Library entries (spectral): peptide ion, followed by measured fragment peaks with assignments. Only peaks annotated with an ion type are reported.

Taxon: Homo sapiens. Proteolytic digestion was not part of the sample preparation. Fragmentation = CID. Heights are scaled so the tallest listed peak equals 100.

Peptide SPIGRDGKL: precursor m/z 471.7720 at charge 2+
> 157.097=18 a2
> 185.092=8 b2
> 186.124=8 GK internal
> 280.165=22 b3-H2O
> 298.176=19 b3
> 300.191=30 y3-NH3
> 314.183=18 y6-H2O(2+)
> 317.217=41 y3
> 379.730=20 y7(2+)
> 397.218=32 b8-H2O(2+)
> 406.225=100 b8(2+)
> 428.254=45 y8(2+)
> 511.298=6 b5
> 626.325=87 b6
> 627.362=47 y6-H2O
> 645.367=91 y6
> 683.346=10 b7
> 758.449=38 y7
Posterior probability: 99%

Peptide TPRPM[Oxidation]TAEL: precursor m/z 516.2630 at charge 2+
> 201.087=2 AE internal
> 243.134=18 y2-H2O
> 261.144=4 y2
> 341.670=2 b6-H2O(2+)
> 350.675=2 b6(2+)
> 355.208=5 b3
> 377.189=6 b7-H2O(2+)
> 386.194=8 b7(2+)
> 433.229=2 y4
> 441.710=25 b8-H2O(2+)
> 450.715=100 b8(2+)
> 484.263=5 precursor-CH4SO(2+)
> 599.297=6 b5
> 677.317=5 y6
> 700.344=7 b6
> 771.381=42 b7
> 900.424=31 b8
Posterior probability: 99%

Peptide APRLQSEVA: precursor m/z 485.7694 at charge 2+
> 189.123=6 y2
> 217.082=2 SE internal
> 316.150=4 SEV internal
> 325.198=2 b3
> 382.706=2 b7-H2O(2+)
> 387.187=2 y4-H2O
> 391.711=11 b7(2+)
> 405.198=2 y4
> 432.240=24 b8-H2O(2+)
> 432.734=18 b8-NH3(2+)
> 438.283=1 b4
> 441.245=100 b8(2+)
> 450.254=2 y8(2+)
> 495.307=3 PRLQ internal
> 566.341=10 b5
> 653.374=1 b6
> 711.379=2 PRLQSE internal
> 782.416=29 b7
> 881.482=2 b8
Posterior probability: 99%

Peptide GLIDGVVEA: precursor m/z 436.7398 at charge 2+
> 201.087=9 y2-H2O
> 219.097=4 y2
> 229.119=6 ID internal
> 284.197=3 b3
> 318.166=78 y3
> 399.224=1 b4
> 474.254=2 y5
> 537.304=2 b6-H2O
> 555.313=100 b6
> 589.282=6 y6
> 654.381=21 b7
> 702.365=1 y7
> 783.425=11 b8
Posterior probability: 99%